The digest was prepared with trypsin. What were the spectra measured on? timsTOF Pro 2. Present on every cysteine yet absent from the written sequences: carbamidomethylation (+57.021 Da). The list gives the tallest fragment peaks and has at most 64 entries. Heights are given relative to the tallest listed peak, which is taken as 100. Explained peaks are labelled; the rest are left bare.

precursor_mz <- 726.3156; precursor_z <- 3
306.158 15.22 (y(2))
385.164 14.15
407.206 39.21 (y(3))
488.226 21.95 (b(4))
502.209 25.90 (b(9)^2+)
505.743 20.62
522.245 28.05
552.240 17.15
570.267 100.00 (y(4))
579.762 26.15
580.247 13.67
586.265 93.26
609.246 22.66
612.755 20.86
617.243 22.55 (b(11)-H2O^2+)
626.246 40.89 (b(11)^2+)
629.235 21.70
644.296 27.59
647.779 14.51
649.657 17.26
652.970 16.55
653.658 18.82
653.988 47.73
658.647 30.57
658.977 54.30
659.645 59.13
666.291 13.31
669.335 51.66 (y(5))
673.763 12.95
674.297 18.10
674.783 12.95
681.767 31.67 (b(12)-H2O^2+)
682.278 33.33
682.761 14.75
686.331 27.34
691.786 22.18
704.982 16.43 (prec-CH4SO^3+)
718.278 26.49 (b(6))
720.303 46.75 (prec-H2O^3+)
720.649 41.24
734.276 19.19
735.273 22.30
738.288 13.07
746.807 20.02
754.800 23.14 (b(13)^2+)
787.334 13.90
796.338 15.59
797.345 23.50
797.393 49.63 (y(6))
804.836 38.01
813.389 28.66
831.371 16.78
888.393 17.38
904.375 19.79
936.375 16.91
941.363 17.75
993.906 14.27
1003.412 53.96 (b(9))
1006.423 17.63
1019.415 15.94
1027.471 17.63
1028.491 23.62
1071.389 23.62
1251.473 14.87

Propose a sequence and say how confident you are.
RAEMDDIGDM[+15.9949]TEQVYTMR - 0.99

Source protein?
Head-to-tail stopper (16, Q9B0A5), residues 62 to 79.

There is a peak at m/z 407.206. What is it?
Assignment for m/z 407.206: y(3), i.e. the last 3 residues (TMR), charge 1+.

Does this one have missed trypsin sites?
1, C-terminal to R1.